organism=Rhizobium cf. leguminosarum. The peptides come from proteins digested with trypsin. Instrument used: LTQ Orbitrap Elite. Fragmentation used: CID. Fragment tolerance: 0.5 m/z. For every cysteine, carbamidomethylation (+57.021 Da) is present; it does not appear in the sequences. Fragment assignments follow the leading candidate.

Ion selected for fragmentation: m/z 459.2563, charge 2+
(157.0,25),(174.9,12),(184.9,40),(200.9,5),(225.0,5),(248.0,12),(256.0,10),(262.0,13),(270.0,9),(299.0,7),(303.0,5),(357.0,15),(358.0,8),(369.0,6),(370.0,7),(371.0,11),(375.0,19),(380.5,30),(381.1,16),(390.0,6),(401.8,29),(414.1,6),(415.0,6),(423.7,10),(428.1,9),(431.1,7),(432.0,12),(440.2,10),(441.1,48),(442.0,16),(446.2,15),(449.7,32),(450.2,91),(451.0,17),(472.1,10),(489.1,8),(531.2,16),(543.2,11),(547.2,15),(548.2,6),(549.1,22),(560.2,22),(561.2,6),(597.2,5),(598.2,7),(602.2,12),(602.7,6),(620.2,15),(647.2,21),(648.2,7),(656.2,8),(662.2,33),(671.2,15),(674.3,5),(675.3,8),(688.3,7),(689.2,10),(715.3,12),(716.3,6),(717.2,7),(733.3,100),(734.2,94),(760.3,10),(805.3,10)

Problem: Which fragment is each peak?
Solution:
y1	174.9
y2	262.0
y3	375.0
y4	446.2
y5	547.2
y6	662.2
y7	733.3
y8 2+	423.7
b2	184.9
b3	256.0
b4	371.0
b5	472.1
b6	543.2
b7	656.2
a2 or y1-H2O	157.0
y7-H2O or a8	715.3
p-H2O 2+	450.2
y5 13C	548.2

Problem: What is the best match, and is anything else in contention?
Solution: ALADTAISR
Estimated confidence: secure

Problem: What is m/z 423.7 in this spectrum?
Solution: That's y8 2+ at m/z 423.7, in other words the last 8 residues (LADTAISR), charge 2+.